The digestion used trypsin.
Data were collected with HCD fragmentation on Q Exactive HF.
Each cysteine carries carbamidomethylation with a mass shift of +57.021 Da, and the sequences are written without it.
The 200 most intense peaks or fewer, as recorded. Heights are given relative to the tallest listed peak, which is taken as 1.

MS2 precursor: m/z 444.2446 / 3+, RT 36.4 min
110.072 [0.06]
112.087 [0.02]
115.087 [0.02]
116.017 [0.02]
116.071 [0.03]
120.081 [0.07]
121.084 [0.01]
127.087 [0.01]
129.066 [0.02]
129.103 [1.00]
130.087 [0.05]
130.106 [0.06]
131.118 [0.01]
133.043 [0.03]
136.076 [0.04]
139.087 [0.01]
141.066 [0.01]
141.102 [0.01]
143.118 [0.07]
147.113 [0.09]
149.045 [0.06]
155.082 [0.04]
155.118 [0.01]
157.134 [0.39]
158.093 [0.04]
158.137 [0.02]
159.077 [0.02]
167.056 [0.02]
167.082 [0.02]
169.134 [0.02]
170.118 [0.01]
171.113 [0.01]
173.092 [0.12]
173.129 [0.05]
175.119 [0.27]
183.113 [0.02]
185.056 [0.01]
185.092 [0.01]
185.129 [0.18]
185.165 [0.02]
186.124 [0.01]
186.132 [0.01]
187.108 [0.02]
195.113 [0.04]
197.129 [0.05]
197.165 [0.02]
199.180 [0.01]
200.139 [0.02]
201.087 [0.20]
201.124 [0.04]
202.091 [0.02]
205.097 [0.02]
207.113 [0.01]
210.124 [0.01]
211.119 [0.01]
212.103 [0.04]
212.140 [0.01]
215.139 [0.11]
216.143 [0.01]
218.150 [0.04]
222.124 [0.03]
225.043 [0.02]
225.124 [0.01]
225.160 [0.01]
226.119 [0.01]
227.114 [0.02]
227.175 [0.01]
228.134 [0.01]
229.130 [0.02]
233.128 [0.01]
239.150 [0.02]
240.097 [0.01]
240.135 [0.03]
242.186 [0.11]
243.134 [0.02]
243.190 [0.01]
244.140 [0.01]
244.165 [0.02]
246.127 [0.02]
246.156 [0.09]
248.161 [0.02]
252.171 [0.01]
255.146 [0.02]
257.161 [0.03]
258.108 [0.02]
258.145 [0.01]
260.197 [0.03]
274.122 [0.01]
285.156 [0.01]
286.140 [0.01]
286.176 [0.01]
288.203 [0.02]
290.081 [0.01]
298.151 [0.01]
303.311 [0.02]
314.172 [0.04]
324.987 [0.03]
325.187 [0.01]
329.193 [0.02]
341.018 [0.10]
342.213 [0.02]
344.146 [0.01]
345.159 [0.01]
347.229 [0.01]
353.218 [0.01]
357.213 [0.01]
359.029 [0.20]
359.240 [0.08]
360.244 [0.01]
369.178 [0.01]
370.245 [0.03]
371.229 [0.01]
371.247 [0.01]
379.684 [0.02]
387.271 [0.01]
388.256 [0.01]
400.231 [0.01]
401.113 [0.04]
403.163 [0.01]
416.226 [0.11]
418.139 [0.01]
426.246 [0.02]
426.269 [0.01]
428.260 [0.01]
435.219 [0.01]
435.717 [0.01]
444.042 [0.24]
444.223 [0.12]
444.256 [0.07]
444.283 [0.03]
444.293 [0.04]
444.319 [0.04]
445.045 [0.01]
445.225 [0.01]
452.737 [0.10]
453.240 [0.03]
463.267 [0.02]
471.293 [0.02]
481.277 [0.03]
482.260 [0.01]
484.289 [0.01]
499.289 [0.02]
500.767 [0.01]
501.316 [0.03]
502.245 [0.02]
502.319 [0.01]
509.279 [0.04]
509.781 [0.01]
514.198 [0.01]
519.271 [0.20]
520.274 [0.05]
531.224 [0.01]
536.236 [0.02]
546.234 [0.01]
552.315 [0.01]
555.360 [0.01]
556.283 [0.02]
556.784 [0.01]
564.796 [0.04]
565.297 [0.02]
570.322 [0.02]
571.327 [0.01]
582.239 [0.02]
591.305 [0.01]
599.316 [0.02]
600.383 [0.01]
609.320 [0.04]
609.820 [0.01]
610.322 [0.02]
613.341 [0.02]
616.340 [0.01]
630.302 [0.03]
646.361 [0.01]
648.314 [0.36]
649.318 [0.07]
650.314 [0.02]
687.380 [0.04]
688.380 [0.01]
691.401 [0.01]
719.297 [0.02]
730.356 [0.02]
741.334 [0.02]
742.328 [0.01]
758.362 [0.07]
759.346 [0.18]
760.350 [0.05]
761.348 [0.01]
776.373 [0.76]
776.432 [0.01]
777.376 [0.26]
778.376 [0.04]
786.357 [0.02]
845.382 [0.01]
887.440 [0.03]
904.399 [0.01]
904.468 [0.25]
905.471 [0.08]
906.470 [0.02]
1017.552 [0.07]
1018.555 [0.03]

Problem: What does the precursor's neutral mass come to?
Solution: Multiplying (m/z − 1.00728) by 3 gives a neutral mass of 1329.712 Da.

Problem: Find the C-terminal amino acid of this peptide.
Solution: Arginine, symbol R.

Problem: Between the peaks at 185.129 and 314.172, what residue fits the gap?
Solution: The spacing of 129.043 matches glutamate (E), whose residue mass is 129.043.

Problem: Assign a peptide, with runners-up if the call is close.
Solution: LAELKQECLAR
Estimated confidence: 99%

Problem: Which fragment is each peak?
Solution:
112.09	Imm-R-NH3
133.04	Imm-C(cam)
157.13	a2
158.09	y1-NH3
158.14	a2 isotope
173.09	int. AE-CO
175.12	y1
185.13	b2
186.13	b2 isotope
201.09	int. AE
202.09	int. AE isotope
215.14	int. EL-CO
216.14	int. EL-CO isotope
225.12	int. EL-H2O
229.13	y2-NH3
240.10	int. QE-H2O
242.19	int. LK
243.13	int. EL
243.19	int. LK isotope
246.13	int. CL-CO
246.16	y2
257.16	int. KQ
258.11	int. QE
274.12	int. CL
286.18	a3
290.08	int. EC
314.17	b3
345.16	int. CLA
353.22	int. ELK-H2O
359.24	y3
360.24	y3 isotope
370.25	int. LKQ
371.23	int. ELK
371.25	int. LKQ isotope
379.68	y6-H2O++
403.16	int. ECL
418.14	int. QEC
452.74	y7++
453.24	y7++ isotope
499.29	int. ELKQ
500.77	y8-NH3++
502.25	y4-NH3
509.28	y8++
509.78	y8++ isotope
519.27	y4
520.27	y4 isotope
531.22	int. QECL
546.23	int. KQEC
564.80	y9-H2O++
565.30	y9-H2O++ isotope
609.32	y10++
609.82	y10++ isotope
610.32	y10++ 2nd isotope
630.30	y5-H2O
648.31	y5
649.32	y5 isotope
758.36	y6-H2O
759.35	y6-NH3
760.35	y6-NH3 isotope
761.35	y6-NH3 2nd isotope
776.37	y6
777.38	y6 isotope
778.38	y6 2nd isotope
887.44	y7-NH3
904.47	y7
905.47	y7 isotope
906.47	y7 2nd isotope
1017.55	y8
1018.56	y8 isotope
Another precursor seems to contribute: LAREEMDVAVAK, charge 3, m/z 444.57; its peaks: y1 147.11, y2 218.15, y4 388.26, b5 599.32, b6 730.36, b7 845.38